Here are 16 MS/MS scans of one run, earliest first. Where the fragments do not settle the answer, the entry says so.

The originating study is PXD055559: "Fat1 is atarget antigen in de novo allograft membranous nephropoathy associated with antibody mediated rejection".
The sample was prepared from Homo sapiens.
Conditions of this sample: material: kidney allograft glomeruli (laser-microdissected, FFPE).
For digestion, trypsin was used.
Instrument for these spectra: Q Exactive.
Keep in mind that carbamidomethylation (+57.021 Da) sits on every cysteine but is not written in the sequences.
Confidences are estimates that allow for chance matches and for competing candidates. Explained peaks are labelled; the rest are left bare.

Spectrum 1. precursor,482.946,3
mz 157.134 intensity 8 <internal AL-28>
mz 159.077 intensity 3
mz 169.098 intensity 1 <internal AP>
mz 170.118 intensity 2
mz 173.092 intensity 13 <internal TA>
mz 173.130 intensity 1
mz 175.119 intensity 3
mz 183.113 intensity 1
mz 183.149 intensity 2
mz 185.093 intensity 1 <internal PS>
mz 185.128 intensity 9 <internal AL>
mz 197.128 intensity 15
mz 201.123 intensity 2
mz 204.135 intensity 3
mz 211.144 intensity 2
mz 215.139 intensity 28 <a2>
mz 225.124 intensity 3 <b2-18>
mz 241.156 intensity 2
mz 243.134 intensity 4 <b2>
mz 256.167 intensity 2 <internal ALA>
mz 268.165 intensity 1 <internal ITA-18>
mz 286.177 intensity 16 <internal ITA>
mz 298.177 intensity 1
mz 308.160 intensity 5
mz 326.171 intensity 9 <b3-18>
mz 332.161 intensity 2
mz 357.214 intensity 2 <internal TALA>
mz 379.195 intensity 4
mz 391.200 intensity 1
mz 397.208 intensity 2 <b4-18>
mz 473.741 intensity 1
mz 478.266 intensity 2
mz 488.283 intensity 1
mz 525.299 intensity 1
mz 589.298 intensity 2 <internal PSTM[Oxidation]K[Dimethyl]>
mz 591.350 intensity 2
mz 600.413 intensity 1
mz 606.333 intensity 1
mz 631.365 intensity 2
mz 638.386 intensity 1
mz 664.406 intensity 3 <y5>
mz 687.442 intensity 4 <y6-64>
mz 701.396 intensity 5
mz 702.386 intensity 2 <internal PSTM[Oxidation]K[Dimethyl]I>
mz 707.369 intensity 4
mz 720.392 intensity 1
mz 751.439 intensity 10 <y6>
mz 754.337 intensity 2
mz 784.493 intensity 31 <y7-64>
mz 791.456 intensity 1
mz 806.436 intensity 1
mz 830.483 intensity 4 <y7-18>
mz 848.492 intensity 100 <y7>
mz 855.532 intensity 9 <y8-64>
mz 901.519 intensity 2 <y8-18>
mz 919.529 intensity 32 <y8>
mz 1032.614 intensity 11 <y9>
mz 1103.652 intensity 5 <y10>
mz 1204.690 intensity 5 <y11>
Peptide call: EITALAPSTM[Oxidation]K[Dimethyl]IK
Estimated confidence: moderate
Alternatives: EITALAPSTM[Oxidation]KIK[Dimethyl] (very low)
Same sequence; the site is what is uncertain.

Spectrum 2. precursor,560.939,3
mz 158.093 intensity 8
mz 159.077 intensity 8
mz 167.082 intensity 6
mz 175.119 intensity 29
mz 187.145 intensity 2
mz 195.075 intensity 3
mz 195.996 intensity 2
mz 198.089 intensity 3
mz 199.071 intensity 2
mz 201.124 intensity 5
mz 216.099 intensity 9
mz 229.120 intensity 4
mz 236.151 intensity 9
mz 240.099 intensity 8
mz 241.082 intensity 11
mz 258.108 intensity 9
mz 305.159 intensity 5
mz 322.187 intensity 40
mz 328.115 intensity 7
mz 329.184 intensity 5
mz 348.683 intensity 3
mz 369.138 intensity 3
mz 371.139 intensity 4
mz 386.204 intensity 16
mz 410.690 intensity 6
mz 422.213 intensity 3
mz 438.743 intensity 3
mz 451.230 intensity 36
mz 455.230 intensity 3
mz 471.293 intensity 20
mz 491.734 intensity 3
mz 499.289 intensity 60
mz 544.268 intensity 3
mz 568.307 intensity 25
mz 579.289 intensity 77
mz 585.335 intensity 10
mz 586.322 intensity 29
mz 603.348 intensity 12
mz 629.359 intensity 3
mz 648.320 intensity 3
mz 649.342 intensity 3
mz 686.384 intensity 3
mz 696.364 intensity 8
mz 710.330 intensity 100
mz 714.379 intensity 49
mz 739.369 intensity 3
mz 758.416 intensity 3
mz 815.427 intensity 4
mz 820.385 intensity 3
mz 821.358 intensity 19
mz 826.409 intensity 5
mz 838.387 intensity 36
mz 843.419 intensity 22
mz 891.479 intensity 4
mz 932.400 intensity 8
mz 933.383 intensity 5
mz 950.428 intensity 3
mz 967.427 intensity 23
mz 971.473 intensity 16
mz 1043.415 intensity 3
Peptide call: no confident match

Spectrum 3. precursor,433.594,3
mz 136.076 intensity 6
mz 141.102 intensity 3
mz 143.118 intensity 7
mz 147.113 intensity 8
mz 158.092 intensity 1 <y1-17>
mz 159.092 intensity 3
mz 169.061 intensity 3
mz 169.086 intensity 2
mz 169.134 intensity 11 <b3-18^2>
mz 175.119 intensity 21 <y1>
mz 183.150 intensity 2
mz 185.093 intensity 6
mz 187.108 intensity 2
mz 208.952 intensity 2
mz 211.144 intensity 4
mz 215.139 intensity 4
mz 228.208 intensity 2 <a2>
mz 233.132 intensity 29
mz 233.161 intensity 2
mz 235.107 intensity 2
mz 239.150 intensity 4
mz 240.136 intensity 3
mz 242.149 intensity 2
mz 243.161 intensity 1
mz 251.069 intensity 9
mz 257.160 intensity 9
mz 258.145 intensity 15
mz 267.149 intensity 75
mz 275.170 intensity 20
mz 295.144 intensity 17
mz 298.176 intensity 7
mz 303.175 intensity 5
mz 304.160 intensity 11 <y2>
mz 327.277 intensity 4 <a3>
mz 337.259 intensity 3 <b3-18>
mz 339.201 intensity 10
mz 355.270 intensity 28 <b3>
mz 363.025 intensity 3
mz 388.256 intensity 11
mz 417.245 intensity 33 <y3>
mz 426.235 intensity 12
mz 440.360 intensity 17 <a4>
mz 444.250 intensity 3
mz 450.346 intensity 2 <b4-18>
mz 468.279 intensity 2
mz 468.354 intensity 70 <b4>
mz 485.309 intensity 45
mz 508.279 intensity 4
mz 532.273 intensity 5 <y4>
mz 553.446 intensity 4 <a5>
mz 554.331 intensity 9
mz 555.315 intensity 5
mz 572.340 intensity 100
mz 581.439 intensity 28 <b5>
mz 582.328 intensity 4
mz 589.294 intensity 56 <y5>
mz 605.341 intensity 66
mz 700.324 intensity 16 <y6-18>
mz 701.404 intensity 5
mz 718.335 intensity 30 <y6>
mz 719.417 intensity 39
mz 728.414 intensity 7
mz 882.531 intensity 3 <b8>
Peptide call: K[Methyl]LVIIEGDLER
Estimated confidence: high
Intensity explained: 37%; From protein: Tropomyosin alpha-3 chain (TPM3, P06753); Position in protein: 169-179; Residues the ladder does not order: K1-V3

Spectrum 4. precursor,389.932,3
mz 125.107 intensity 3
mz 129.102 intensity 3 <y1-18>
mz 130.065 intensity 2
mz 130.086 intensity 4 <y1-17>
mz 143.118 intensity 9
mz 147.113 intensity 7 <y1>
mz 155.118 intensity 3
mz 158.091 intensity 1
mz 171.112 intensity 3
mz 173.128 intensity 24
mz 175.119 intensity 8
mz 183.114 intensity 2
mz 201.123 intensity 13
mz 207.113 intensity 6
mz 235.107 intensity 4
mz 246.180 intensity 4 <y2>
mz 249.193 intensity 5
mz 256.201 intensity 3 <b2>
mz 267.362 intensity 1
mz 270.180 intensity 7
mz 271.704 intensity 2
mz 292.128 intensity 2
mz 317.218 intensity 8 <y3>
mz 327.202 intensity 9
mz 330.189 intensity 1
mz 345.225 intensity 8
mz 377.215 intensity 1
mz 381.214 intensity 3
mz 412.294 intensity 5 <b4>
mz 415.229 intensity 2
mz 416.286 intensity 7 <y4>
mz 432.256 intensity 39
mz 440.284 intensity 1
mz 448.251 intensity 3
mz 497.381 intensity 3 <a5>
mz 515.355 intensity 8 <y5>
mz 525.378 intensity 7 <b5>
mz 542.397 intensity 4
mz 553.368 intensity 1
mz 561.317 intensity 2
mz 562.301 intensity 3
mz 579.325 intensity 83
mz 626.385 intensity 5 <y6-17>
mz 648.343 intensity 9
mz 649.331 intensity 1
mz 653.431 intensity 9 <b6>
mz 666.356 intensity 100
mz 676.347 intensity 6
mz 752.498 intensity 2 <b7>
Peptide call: LK[Methyl]VGLQVVAVK
Estimated confidence: high
Intensity explained: 17%; From protein: 60 kDa heat shock protein, mitochondrial (HSPD1, P10809); Position in protein: 291-301; Residues the ladder does not order: L1-K2, V3-G4

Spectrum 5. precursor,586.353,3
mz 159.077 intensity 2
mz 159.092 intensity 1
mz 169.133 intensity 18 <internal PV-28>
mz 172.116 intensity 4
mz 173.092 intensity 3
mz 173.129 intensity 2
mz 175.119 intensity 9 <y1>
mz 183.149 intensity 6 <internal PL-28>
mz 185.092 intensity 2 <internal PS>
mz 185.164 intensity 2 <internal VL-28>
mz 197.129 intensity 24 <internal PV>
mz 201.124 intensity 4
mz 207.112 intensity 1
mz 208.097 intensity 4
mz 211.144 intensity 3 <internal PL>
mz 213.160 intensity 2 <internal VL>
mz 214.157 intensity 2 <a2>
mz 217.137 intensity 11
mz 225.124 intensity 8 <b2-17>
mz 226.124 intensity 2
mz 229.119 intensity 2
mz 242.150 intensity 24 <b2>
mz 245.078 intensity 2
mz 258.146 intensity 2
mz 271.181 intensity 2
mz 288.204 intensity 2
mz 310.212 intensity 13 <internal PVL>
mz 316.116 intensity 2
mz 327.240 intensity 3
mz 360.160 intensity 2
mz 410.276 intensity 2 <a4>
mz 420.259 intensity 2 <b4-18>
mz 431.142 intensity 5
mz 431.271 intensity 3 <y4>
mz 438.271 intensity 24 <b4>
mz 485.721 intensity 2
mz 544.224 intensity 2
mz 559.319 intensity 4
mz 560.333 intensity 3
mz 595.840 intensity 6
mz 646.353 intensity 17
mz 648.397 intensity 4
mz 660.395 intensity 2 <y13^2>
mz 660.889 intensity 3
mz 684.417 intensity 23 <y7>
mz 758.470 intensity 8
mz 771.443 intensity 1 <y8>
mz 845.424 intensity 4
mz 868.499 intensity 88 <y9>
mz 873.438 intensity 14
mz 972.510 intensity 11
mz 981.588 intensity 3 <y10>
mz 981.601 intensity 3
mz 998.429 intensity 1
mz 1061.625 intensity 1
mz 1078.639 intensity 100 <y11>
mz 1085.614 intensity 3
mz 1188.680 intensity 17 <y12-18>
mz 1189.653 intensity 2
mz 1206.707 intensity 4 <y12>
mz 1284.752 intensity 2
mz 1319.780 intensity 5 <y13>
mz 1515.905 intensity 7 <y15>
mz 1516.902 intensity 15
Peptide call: LQPVLQPLPSPGVGGK[Methyl]R
Estimated confidence: high
Intensity explained: 71%; From protein: Collagen alpha-3(VI) chain (COL6A3, P12111); Position in protein: 1216-1232; Residues the ladder does not order: L1-Q2, P3-V4, P11-V13, G14-K16

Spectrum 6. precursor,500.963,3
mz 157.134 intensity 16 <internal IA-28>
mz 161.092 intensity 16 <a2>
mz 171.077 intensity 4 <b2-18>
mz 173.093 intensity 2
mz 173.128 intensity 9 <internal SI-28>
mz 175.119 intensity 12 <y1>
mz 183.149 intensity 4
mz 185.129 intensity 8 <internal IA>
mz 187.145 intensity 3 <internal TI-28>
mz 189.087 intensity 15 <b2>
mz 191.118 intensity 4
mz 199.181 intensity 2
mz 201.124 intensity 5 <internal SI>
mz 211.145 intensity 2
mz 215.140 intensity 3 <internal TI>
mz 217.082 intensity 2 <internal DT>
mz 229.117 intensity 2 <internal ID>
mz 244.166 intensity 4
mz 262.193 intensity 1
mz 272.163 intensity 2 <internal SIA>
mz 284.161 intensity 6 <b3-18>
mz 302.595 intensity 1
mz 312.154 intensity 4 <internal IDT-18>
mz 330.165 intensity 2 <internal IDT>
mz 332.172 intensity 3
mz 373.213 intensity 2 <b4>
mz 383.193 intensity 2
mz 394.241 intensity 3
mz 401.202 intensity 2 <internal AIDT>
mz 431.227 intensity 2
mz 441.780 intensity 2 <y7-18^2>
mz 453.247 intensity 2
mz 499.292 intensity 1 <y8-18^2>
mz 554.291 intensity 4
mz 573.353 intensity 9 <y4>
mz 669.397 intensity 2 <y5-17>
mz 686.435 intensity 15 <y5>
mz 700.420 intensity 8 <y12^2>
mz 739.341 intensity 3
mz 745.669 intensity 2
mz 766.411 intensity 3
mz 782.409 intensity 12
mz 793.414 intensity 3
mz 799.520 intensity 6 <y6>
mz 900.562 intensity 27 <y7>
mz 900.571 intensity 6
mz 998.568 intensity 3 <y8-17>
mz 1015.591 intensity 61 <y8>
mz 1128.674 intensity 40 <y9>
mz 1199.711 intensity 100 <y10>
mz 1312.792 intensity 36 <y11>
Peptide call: TSIAIDTIINQK[Dimethyl]R
Estimated confidence: high
Intensity explained: 87%; From protein: ATP synthase F(1) complex subunit alpha, mitochondrial (ATP5F1A, P25705); Position in protein: 219-231; Residues the ladder does not order: N10-K12

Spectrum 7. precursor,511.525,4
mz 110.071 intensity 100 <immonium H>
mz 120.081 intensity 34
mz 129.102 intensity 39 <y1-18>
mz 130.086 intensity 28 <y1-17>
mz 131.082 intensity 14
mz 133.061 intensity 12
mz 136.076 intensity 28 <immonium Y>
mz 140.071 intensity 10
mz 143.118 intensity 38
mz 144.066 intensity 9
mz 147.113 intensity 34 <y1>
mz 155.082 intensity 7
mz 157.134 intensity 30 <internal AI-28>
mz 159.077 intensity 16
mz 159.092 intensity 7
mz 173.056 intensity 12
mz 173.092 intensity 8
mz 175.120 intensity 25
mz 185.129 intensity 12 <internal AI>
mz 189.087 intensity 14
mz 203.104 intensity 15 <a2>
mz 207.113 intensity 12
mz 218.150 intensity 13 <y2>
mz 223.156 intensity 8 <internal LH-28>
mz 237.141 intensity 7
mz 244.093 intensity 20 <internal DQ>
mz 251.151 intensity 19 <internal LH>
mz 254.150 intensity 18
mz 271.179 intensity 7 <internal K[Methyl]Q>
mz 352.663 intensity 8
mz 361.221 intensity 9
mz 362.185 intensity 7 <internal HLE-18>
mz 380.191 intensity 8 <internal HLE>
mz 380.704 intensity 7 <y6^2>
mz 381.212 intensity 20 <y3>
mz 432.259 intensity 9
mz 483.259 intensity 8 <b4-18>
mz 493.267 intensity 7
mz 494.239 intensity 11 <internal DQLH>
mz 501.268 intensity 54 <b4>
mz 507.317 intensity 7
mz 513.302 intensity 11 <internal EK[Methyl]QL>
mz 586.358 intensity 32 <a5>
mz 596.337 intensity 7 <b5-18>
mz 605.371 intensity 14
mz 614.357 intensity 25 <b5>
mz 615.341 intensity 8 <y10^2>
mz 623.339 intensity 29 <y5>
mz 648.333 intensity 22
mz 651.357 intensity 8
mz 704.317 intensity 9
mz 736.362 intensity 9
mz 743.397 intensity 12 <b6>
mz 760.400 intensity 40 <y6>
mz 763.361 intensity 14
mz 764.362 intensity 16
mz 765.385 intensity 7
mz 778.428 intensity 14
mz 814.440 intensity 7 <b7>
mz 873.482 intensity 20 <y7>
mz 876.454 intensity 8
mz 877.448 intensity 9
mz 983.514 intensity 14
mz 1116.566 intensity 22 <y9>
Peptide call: TEK[Methyl]QLEAIDQLHLEYAK
Estimated confidence: moderate
Alternatives: TE[Methyl]KQLEAIDQLHLEYAK (very low)
Same sequence; the site is what is uncertain.
From protein: Alpha-actinin-4 (ACTN4, O43707); Position in protein: 519-535

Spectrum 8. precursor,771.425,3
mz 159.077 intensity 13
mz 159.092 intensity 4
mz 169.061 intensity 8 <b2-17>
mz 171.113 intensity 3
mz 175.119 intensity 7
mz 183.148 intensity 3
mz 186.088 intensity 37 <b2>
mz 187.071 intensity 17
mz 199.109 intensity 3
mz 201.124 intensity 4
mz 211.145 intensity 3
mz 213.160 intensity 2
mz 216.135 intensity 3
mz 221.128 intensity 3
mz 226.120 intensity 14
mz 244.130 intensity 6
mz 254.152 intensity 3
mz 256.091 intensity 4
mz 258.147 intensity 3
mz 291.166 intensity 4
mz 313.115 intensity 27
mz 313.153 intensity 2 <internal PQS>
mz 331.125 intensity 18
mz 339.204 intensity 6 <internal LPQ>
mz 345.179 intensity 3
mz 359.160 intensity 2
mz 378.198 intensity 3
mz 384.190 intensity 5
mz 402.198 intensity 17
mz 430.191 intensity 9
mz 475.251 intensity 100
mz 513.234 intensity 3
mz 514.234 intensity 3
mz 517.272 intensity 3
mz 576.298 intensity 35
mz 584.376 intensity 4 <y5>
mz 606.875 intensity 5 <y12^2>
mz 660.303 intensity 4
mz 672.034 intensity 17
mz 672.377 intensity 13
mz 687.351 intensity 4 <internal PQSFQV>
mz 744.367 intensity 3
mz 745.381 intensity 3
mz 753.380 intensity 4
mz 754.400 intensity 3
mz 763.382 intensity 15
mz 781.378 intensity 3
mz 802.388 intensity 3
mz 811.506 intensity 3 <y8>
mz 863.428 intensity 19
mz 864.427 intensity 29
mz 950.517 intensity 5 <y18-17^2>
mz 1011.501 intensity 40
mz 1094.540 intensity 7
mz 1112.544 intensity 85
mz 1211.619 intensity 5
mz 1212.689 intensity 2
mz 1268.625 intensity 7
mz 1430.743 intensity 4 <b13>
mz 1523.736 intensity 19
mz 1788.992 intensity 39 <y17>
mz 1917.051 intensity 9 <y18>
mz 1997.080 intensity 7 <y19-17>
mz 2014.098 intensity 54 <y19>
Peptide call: ANLPQSFQVDTSK[Methyl]AGVAPLQVK
Estimated confidence: very low

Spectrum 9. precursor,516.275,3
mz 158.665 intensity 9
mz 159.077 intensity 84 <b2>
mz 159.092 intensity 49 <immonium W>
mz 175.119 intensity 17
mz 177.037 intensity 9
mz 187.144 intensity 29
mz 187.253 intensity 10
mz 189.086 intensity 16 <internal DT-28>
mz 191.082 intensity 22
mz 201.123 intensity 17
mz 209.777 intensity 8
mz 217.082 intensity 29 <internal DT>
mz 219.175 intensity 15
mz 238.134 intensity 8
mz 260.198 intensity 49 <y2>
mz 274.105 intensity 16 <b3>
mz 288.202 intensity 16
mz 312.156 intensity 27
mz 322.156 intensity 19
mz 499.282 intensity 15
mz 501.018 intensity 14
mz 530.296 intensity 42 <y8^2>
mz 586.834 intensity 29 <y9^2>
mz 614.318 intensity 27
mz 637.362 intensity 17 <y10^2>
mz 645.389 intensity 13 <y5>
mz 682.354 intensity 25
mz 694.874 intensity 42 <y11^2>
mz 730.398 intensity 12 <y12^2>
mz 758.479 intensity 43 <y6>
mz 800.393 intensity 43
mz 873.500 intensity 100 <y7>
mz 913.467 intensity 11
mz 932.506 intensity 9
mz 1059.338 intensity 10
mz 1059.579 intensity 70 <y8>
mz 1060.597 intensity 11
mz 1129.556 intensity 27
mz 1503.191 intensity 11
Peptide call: SADTLWDIQK[Methyl]DLK
Estimated confidence: moderate
Alternatives: SADTLWDIQKD[Methyl]LK (very low)
Same sequence; the site is what is uncertain.
From protein: L-lactate dehydrogenase B chain (LDHB, P07195); Position in protein: 320-332

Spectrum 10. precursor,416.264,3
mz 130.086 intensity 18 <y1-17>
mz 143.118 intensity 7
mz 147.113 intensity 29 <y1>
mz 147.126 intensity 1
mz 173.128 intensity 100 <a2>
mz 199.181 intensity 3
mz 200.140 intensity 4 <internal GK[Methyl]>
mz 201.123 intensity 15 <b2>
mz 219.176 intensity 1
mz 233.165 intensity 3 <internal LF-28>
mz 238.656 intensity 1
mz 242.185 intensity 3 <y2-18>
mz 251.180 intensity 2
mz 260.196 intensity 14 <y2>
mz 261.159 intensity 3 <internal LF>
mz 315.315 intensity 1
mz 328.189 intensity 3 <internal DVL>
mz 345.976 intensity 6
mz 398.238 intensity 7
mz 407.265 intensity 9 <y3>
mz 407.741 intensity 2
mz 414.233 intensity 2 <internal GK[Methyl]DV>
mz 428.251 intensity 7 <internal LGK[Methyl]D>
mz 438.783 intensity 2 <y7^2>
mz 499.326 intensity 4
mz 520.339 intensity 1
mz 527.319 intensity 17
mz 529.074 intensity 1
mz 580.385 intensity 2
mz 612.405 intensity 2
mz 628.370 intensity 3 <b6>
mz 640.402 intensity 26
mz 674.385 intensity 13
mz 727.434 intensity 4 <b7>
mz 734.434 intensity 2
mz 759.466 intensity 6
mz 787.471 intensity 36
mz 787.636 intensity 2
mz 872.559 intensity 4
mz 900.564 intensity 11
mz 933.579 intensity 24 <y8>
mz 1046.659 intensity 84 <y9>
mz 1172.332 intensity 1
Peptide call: SLLGK[Methyl]DVLFLK
Estimated confidence: moderate
Alternatives: SLLGKD[Methyl]VLFLK (very low)
Same sequence; the site is what is uncertain.

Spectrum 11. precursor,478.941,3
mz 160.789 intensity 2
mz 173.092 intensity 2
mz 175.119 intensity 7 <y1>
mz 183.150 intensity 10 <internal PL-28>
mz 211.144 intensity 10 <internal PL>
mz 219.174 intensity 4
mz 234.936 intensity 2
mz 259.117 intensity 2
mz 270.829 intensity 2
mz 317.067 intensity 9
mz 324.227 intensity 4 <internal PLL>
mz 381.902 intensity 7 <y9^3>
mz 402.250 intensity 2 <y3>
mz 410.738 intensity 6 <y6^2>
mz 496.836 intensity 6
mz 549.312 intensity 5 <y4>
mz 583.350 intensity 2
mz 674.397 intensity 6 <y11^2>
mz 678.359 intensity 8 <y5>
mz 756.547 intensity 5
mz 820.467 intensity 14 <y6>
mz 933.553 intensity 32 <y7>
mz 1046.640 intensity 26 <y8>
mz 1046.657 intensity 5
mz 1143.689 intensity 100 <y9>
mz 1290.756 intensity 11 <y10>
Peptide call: SGFPLLK[Methyl]EFVQR
Estimated confidence: high
Intensity explained: 86%; From protein: Collagen alpha-3(VI) chain (COL6A3, P12111); Position in protein: 1042-1053; Residues the ladder does not order: V10-Q11

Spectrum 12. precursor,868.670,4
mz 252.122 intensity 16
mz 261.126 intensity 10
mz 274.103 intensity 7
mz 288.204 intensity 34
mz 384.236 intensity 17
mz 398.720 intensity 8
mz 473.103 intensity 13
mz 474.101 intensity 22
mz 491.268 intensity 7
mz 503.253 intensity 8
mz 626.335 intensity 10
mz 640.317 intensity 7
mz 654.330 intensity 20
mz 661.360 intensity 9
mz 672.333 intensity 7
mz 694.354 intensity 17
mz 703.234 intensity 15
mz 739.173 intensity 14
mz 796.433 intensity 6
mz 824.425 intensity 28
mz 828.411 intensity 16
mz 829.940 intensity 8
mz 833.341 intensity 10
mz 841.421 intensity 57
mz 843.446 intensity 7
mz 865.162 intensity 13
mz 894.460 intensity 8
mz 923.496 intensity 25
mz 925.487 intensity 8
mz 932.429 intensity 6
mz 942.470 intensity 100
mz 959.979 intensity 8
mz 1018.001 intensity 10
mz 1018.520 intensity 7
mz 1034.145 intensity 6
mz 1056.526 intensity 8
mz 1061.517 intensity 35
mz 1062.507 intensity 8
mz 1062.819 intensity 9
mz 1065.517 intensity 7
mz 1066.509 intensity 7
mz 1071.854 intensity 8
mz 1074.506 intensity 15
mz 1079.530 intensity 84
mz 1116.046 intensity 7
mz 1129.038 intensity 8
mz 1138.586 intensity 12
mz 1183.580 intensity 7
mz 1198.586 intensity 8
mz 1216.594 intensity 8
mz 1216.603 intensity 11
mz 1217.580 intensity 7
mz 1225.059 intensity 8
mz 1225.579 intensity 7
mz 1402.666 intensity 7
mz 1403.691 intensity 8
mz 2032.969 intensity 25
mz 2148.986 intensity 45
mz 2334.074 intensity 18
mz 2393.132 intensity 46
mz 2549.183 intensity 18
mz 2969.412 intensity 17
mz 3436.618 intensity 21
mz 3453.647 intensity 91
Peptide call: unassigned

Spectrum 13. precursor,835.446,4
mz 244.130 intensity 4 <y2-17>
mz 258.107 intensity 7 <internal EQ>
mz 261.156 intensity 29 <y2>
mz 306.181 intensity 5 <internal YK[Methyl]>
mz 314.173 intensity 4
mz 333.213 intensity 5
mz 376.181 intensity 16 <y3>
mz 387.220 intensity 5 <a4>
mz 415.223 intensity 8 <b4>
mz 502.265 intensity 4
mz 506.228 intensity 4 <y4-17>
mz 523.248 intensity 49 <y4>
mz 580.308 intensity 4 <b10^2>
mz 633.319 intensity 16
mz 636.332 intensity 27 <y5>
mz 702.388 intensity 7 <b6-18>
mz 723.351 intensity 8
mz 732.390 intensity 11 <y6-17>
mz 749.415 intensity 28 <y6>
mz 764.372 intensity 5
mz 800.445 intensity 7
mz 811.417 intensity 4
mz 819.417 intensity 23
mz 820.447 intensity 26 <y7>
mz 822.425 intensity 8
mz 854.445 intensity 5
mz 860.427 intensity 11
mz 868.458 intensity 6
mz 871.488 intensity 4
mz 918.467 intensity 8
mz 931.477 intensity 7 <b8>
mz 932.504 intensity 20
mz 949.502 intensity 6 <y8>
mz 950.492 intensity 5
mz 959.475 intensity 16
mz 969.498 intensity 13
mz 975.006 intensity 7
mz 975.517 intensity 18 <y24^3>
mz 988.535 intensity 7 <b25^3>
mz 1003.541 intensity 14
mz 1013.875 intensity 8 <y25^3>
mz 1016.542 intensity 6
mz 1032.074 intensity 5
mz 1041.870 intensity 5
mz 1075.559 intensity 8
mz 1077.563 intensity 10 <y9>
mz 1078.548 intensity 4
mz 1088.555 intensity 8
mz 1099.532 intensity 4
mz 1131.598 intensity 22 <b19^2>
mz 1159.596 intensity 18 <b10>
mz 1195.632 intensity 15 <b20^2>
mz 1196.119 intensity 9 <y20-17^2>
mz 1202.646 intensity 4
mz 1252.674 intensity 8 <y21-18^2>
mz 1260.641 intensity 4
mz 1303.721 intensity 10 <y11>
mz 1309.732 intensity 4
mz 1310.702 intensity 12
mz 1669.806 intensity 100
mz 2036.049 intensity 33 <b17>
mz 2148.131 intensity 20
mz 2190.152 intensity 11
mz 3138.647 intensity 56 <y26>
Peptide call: SIVDYK[Methyl]PNLDLLEQQHQLIQEALIFDNK
Estimated confidence: moderate
Alternatives: SIVDYKPNLD[Methyl]LLEQQHQLIQEALIFDNK (very low)
Same sequence; the site is what is uncertain.

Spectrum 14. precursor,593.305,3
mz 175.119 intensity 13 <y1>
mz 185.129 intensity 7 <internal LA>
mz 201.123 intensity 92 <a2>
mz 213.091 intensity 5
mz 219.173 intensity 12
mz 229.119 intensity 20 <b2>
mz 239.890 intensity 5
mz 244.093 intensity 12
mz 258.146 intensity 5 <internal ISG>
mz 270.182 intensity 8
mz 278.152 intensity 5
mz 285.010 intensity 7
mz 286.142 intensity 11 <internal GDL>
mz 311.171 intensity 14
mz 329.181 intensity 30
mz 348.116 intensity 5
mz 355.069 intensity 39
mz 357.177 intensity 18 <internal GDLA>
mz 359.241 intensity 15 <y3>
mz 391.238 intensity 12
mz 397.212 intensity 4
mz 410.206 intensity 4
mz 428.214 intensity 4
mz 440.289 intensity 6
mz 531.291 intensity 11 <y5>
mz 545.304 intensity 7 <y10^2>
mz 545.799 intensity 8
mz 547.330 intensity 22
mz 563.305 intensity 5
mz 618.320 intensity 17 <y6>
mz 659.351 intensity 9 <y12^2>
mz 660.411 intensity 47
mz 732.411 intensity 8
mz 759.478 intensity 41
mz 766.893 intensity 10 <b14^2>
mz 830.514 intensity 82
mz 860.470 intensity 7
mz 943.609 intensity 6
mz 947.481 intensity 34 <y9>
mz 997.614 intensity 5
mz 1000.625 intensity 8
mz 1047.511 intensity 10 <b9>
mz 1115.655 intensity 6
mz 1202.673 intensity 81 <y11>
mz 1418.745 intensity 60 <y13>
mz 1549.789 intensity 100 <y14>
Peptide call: DLMTDLK[Methyl]SEISGDLAR
Estimated confidence: high
Intensity explained: 56%; From protein: Annexin A6 (ANXA6, P08133); Position in protein: 412-427; Residues the ladder does not order: D1-L2, S8-E9, G12-D13

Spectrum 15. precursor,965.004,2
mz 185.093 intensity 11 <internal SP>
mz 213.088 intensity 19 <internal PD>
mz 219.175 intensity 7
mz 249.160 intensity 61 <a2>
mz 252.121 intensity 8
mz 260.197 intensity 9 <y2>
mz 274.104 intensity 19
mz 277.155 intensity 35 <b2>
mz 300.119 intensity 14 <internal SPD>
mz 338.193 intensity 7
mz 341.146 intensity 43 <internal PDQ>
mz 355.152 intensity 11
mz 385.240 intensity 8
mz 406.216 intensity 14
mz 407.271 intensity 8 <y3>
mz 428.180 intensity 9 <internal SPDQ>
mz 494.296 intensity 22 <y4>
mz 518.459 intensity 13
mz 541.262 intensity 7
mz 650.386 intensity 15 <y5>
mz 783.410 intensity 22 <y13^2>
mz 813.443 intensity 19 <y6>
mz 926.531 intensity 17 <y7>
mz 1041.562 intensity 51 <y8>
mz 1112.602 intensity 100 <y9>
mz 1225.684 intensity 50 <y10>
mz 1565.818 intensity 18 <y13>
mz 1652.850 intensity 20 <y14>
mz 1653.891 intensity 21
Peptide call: YISPDQLADLYK[Formyl]SFIK
Estimated confidence: high
Intensity explained: 82%; From protein: Alpha-enolase (ENO1, P06733); Position in protein: 270-285; Residues the ladder does not order: Y1-I2, P4-Q6, I15-K16

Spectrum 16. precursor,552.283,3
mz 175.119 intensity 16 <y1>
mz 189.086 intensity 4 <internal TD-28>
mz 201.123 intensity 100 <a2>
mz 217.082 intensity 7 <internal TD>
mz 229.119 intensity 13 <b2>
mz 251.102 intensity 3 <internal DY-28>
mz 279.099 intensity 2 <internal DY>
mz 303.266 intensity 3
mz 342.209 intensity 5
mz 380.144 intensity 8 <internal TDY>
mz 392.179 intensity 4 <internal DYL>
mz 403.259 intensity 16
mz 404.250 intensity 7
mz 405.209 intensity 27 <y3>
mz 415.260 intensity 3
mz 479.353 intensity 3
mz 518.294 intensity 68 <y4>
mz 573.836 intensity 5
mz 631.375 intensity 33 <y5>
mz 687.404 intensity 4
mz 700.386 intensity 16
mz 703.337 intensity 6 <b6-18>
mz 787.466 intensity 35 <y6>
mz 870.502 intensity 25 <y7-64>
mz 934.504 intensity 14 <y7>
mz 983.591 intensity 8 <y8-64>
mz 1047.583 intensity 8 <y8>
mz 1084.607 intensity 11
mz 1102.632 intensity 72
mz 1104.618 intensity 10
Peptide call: DLTDYLM[Oxidation]K[Formyl]ILTER
Estimated confidence: high
Intensity explained: 71%; Residues the ladder does not order: D1-L2, T3-Y5, T11-E12